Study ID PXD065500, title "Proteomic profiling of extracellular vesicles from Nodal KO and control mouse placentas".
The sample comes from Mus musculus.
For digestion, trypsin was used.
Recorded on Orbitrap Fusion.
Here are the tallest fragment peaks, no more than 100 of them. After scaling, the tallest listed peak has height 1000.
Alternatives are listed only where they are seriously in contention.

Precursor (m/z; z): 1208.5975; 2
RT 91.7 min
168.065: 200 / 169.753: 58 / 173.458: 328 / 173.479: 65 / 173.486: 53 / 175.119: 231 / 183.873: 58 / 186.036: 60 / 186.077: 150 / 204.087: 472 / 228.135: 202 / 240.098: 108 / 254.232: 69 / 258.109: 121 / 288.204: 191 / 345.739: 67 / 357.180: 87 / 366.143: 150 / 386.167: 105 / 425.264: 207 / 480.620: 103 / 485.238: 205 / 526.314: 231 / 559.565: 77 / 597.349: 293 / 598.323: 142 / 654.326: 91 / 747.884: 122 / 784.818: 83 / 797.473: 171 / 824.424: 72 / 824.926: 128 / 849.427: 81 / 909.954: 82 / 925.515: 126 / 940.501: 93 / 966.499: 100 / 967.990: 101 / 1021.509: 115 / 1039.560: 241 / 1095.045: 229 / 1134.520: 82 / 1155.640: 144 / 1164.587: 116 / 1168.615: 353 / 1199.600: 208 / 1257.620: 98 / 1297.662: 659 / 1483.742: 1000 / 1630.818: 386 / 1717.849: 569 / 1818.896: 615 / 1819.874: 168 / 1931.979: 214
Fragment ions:
mz,ion
175.119,y1
288.204,y2
425.264,y3
526.314,y4
597.349,y5
797.473,y7
925.515,y8
1039.560,y9
1168.615,y10
1297.662,y11
1483.742,y12
1630.818,y13
1717.849,y14
1818.896,y15
909.954,y15++
1931.979,y16
966.499,y16++
1095.045,y18++
228.135,b2
357.180,b3
485.238,b4
598.323,b5
1819.874,b15
1021.509,y17-H2O++
1199.600,precursor-H2O++
240.098,QE-H2O internal
258.109,QE internal
386.167,QEQ internal
Shortlist:
1) VQEQLTSFWEENQSLATHIR (prob. 99%)
PTMs: none; Error: -0.6 ppm; Explained intensity: 70%; Bonds covered: 17 of 19; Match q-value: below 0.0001; Observed mass: 2415.180 Da; Residues whose order the peaks leave open: V1-Q2, S14-L15